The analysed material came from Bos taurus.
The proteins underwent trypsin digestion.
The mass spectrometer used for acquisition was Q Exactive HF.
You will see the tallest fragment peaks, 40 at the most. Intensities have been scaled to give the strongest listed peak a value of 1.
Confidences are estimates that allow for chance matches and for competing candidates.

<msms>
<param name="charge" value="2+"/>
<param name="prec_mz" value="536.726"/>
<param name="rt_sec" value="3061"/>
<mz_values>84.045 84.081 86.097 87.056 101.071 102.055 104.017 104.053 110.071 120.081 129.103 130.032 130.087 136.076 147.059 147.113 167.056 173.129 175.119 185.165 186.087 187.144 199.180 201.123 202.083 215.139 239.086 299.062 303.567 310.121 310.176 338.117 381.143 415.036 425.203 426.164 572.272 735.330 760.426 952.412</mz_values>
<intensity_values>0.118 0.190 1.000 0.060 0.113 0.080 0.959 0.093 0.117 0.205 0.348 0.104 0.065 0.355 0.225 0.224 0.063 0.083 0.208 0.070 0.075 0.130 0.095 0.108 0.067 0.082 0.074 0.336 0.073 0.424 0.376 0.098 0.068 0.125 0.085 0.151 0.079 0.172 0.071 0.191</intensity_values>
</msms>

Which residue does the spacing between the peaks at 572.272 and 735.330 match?
The gap amounts to 163.058; the matching residue is tyrosine (Y) at residue mass 163.063.

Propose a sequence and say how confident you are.
C(pam)YYFDYK [0.99]

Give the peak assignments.
| m/z | ion |
|---|---|
| 84.081 | imm K-NH3 |
| 120.081 | imm F |
| 129.103 | y1-H2O |
| 130.087 | y1-NH3 |
| 136.076 | imm Y |
| 147.059 | a1 |
| 147.113 | y1 |
| 310.121 | a2 |
| 310.176 | y2 |
| 338.117 | b2 |
| 425.203 | y3 |
| 426.164 | int YFD |
| 572.272 | y4 |
| 735.330 | y5 |

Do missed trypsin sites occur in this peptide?
No, none.

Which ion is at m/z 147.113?
The annotation at m/z 147.113 is y1, which stands for the last residue (K), charge 1+.

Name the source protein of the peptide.
26S proteasome non-ATPase regulatory subunit 8 (PSMD8, Q3SYT7), residues 110 to 116.